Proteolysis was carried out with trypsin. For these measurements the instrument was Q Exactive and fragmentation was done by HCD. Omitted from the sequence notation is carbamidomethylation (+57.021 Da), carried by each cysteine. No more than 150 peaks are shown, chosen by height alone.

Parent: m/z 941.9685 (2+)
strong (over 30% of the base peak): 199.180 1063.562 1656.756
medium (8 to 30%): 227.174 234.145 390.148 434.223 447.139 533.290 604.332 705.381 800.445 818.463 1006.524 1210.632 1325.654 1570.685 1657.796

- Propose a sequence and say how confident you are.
  1. LISDEDFGSTLTAVEASK, probability 99%

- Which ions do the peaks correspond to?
  199.180 [a2+], 1063.562 [y11+], 1656.756 [y16+], 227.174 [b2+], 705.381 [y7+], 434.223 [y4+], 1325.654 [y13+], 1210.632 [y12+], 1006.524 [y10+], 533.290 [y5+], 234.145 [y2+], 604.332 [y6+], 800.445 [y8-H2O+], 818.463 [y8+]

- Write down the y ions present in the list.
  y2, y4, y5, y6, y7, y8, y10, y11, y12, y13 and y16.

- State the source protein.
  Calponin-homology (CH) domain-containing protein (TRIADDRAFT_61380, B3SAU1, Trichoplax adhaerens), residues 418 to 435.

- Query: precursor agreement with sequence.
  From the calculated m/z, 941.9677, an error of +0.9 ppm follows.